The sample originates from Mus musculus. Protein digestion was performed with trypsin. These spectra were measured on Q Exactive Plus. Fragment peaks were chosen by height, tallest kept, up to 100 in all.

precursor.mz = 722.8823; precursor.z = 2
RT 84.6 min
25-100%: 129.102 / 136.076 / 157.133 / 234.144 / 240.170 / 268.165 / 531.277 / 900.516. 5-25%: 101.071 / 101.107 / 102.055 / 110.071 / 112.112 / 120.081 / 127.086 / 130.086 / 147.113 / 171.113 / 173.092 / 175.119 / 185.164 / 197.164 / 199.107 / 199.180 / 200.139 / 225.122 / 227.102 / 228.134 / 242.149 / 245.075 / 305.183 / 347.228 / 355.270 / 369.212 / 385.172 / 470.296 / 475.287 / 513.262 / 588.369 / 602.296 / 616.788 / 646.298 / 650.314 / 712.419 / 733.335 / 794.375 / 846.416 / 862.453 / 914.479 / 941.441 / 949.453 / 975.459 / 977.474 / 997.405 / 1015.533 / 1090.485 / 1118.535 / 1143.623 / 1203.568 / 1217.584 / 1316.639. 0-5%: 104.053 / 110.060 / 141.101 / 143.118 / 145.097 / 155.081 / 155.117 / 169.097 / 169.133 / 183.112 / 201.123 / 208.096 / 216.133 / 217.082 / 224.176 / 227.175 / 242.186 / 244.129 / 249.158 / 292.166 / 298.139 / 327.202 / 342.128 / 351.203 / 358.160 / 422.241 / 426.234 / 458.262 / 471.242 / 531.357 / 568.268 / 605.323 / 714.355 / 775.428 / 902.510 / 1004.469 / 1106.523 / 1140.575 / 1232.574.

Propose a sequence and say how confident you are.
{"KLLDELSDPEASK": 0.99}

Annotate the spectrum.
a1 101.107, imm. E 102.055, y1-H2O 129.102, y1-NH3 130.086, y1 147.113, y2-H2O 216.133, b2-H2O 224.176, y2 234.144, b2 242.186, internal PEA 298.139, y3 305.183, internal DPE 342.128, b3 355.270, internal LDE 358.160, internal PEAS 385.172, b4 470.296, internal LLDE 471.242, y5-H2O 513.262, y5 531.277, y11(2+) 602.296, y6 646.298, y12-NH3(2+) 650.314, b6 712.419, y7 733.335, y8 846.416, b8 914.479, y9 975.459, y10 1090.485, b10 1140.575, y11 1203.568

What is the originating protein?
DmX-like protein 2 (Dmxl2, Q8BPN8), residues 800 to 812.

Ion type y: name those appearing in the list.
y1, y2, y3, y5, y6, y7, y8, y9, y10 and y11.